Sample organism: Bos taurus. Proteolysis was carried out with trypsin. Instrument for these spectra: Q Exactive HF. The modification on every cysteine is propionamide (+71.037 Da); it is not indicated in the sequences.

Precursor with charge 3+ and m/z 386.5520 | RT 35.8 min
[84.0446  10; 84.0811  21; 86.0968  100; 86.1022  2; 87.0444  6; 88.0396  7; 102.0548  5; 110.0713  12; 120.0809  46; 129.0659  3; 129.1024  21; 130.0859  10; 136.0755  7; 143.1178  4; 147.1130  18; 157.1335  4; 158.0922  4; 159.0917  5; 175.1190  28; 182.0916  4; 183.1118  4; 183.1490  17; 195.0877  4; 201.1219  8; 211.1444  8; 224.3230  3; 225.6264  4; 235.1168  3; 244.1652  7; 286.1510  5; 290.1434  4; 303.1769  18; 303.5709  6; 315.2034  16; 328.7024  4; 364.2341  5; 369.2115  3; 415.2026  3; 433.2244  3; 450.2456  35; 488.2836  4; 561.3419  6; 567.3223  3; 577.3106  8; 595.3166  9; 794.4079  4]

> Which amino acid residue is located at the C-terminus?
Arginine [R].

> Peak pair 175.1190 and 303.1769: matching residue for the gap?
That is a gap of 128.0579, so it matches glutamine (Q) (residue mass 128.0586).

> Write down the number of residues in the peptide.
Its length is 10 residues.

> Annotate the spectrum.
immonium Q-NH3 (84.0446) | immonium L/I (86.0968) | immonium H (110.0713) | immonium F (120.0809) | y1-NH3 (158.0922) | y1 (175.1190) | SL-H2O internal (183.1118) | HG internal (195.0877) | SL internal (201.1219) | y3++ (225.6264) | y2-NH3 (286.1510) | y2 (303.1769) | b3 (364.2341) | y3 (450.2456) | a6 (567.3223) | b6-H2O (577.3106) | b6 (595.3166) | y7 (794.4079)

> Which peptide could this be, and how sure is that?
  ILHGSSLFQR, 99%

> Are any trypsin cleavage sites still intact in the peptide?
Missed sites: 0.